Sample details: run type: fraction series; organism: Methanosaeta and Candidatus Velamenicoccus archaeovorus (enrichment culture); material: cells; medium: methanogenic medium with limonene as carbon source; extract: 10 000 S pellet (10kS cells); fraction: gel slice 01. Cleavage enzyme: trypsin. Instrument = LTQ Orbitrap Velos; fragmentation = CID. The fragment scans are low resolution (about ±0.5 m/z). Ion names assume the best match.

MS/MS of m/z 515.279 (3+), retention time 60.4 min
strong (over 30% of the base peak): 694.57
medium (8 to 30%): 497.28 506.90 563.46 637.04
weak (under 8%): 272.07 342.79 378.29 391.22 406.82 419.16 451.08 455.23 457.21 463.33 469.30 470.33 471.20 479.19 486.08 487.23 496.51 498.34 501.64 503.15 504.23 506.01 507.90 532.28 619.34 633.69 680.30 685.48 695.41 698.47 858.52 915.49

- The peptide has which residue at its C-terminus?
  R = arginine.

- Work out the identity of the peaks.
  {"b3": 272.07, "y8²⁺": 406.82, "b4": 419.16, "y14³⁺": 496.51, "y10²⁺": 506.90, "b5": 532.28, "y11²⁺": 563.46, "y12²⁺": 637.04, "y13²⁺": 694.57}

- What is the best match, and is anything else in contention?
  GVDFISLGALTHSAR
ID confidence: very high, 99%
Competing matches: none in contention

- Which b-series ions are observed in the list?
  b3, b4 and b5.

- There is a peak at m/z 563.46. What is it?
  m/z 563.46 is assigned as y11²⁺, that is, the last 11 residues (ISLGALTHSAR), charge 2+.

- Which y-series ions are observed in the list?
  y8, y10, y11, y12, y13 and y14.